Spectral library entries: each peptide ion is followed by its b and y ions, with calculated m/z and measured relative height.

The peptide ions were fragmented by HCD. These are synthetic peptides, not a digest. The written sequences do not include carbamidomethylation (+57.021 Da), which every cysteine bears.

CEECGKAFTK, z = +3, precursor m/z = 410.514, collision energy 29
{147.113, 100%} = y1
{248.160, 49%} = y2
{290.081, 16%} = b2
{326.195, 27%} = y6(2+)
{395.229, 18%} = y3
{406.210, 70%} = y7(2+)
{419.123, 11%} = b3
{466.266, 59%} = y4
{470.731, 30%} = y8(2+)
{535.253, 29%} = y9(2+)
{651.382, 31%} = y6
{811.413, 12%} = y7

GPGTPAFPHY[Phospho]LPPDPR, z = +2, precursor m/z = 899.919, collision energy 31
{175.119, 7%} = y1
{212.103, 1%} = b3
{272.172, 100%} = y2
{313.151, 2%} = b4
{581.304, 8%} = y5
{586.268, 2%} = y9(2+)
{628.309, 2%} = b7
{694.388, 2%} = y6
{743.848, 4%} = y12(2+)
{1105.450, 3%} = b10
{1171.530, 8%} = y9
{1218.534, 5%} = b11
{1486.688, 1%} = y12
{1527.667, 11%} = b14

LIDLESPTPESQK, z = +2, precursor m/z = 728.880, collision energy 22
{147.113, 10%} = y1
{227.175, 70%} = b2
{275.171, 7%} = y2
{342.202, 100%} = b3
{362.203, 21%} = y3
{393.703, 1%} = y7(2+)
{437.219, 2%} = y8(2+)
{455.286, 36%} = b4
{491.246, 2%} = y4
{501.741, 2%} = y9(2+)
{558.283, 13%} = y10(2+)
{584.329, 56%} = b5
{588.299, 49%} = y5
{615.796, 15%} = y11(2+)
{671.361, 31%} = b6
{689.346, 5%} = y6
{768.414, 3%} = b7
{786.399, 77%} = y7
{869.461, 12%} = b8
{873.431, 89%} = y8
{1002.474, 41%} = y9
{1095.557, 4%} = b10
{1115.558, 13%} = y10
{1182.589, 2%} = b11
{1230.585, 46%} = y11
{1310.647, 2%} = b12

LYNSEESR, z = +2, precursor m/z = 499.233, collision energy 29
{175.119, 2%} = y1
{262.151, 9%} = y2
{277.155, 10%} = b2
{391.194, 8%} = y3
{442.691, 1%} = y7(2+)
{520.236, 6%} = y4
{607.268, 23%} = y5
{721.311, 100%} = y6
{884.374, 28%} = y7

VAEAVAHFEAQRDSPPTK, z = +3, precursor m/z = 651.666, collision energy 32
{147.113, 18%} = y1
{171.113, 60%} = b2
{248.160, 3%} = y2
{300.155, 32%} = b3
{345.213, 5%} = y3
{371.193, 34%} = b4
{442.266, 28%} = y4
{470.261, 7%} = b5
{500.265, 6%} = y9(2+)
{529.298, 33%} = y5
{541.298, 5%} = b6
{564.786, 3%} = y10(2+)
{638.320, 23%} = y11(2+)
{644.325, 3%} = y6
{678.357, 4%} = b7
{706.849, 65%} = y12(2+)
{712.849, 11%} = b13(2+)
{742.368, 100%} = y13(2+)
{756.365, 13%} = b14(2+)
{791.902, 50%} = y14(2+)
{800.426, 3%} = y7
{827.421, 64%} = y15(2+)
{853.418, 3%} = b16(2+)
{891.942, 81%} = y16(2+)
{903.942, 10%} = b17(2+)
{927.461, 60%} = y17(2+)
{954.468, 3%} = b9
{999.522, 7%} = y9
{1128.564, 9%} = y10
{1275.633, 12%} = y11
{1412.692, 5%} = y12

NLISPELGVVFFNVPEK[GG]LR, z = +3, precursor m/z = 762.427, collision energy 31
{175.119, 8%} = y1
{228.134, 63%} = b2
{288.203, 3%} = y2
{341.218, 43%} = b3
{378.722, 14%} = y5(2+)
{428.250, 11%} = b4
{530.341, 3%} = y3
{632.346, 1%} = y9(2+)
{659.383, 4%} = y4
{681.880, 2%} = y10(2+)
{756.436, 100%} = y5
{759.925, 2%} = y12(2+)
{816.467, 4%} = y13(2+)
{824.451, 2%} = b8
{855.505, 13%} = y6
{923.520, 4%} = b9
{929.515, 38%} = y15(2+)
{969.548, 28%} = y7
{973.031, 21%} = y16(2+)
{1022.588, 5%} = b10
{1116.616, 27%} = y8
{1263.684, 35%} = y9
{1362.753, 23%} = y10
{1461.821, 4%} = y11
{1518.843, 9%} = y12
{1631.927, 2%} = y13

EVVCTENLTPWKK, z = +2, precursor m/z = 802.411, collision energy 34
{147.113, 11%} = y1
{229.118, 62%} = b2
{275.208, 26%} = y2
{328.187, 10%} = b3
{461.287, 8%} = y3
{558.340, 100%} = y4
{638.821, 8%} = y10(2+)
{659.388, 24%} = y5
{688.356, 6%} = y11(2+)
{772.472, 6%} = y6
{886.515, 14%} = y7
{1015.557, 18%} = y8
{1116.605, 28%} = y9
{1276.635, 30%} = y10
{1375.704, 14%} = y11

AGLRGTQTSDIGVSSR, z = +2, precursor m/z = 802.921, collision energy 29
{175.119, 9%} = y1
{349.183, 5%} = y3
{398.251, 10%} = b4
{505.273, 5%} = y5
{556.320, 4%} = b6
{618.357, 86%} = y6
{921.464, 6%} = y9
{987.485, 100%} = b10
{1049.522, 5%} = y10
{1100.569, 5%} = b11
{1150.570, 6%} = y11
{1157.591, 7%} = b12
{1207.591, 19%} = y12
{1256.659, 9%} = b13
{1430.723, 4%} = b15

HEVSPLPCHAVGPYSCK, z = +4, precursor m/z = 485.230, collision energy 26
{147.113, 2%} = y1
{227.108, 2%} = b4(2+)
{275.635, 16%} = b5(2+)
{307.143, 3%} = y2
{327.649, 4%} = y5(2+)
{356.160, 2%} = y6(2+)
{366.177, 3%} = b3
{394.175, 6%} = y3
{425.858, 6%} = y11(3+)
{453.209, 61%} = b4
{509.742, 11%} = y9(2+)
{529.248, 1%} = b9(2+)
{550.262, 5%} = b5
{557.239, 4%} = y4
{564.766, 2%} = b10(2+)
{589.758, 8%} = y10(2+)
{614.301, 2%} = b11(2+)
{638.284, 100%} = y11(2+)
{642.811, 5%} = b12(2+)
{654.292, 4%} = y5
{663.346, 4%} = b6
{694.826, 2%} = y12(2+)
{711.313, 14%} = y6
{743.352, 1%} = y13(2+)
{810.381, 7%} = y7
{881.419, 6%} = y8
{1018.477, 8%} = y9

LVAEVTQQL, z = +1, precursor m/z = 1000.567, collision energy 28
{132.102, 1%} = y1
{213.160, 19%} = b2
{260.160, 46%} = y2
{284.197, 17%} = b3
{388.219, 19%} = y3
{413.239, 100%} = b4
{489.267, 31%} = y4
{512.308, 48%} = b5
{588.335, 10%} = y5
{613.356, 29%} = b6
{717.378, 5%} = y6
{741.414, 32%} = b7
{788.415, 6%} = y7
{869.473, 31%} = b8

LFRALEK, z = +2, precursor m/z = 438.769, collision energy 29
{147.113, 51%} = y1
{261.160, 3%} = b2
{276.155, 9%} = y2
{301.195, 2%} = b5(2+)
{365.716, 2%} = b6(2+)
{382.227, 8%} = y6(2+)
{389.239, 2%} = y3
{417.261, 12%} = b3
{488.298, 15%} = b4
{601.382, 44%} = b5
{616.378, 14%} = y5
{730.425, 100%} = b6
{763.446, 26%} = y6

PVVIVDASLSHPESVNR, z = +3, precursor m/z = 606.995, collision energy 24
{197.128, 35%} = b2
{296.197, 28%} = b3
{351.182, 2%} = y6(2+)
{409.281, 12%} = b4
{419.712, 2%} = y7(2+)
{463.228, 2%} = y8(2+)
{475.262, 2%} = y4
{508.349, 5%} = b5
{559.814, 2%} = b11(2+)
{563.286, 4%} = y10(2+)
{598.805, 11%} = y11(2+)
{623.376, 2%} = b6
{656.318, 25%} = y12(2+)
{701.358, 15%} = y6
{705.852, 51%} = y13(2+)
{762.394, 54%} = y14(2+)
{811.928, 100%} = y15(2+)
{838.417, 3%} = y7
{861.463, 9%} = y16(2+)
{925.449, 4%} = y8
{1125.565, 1%} = y10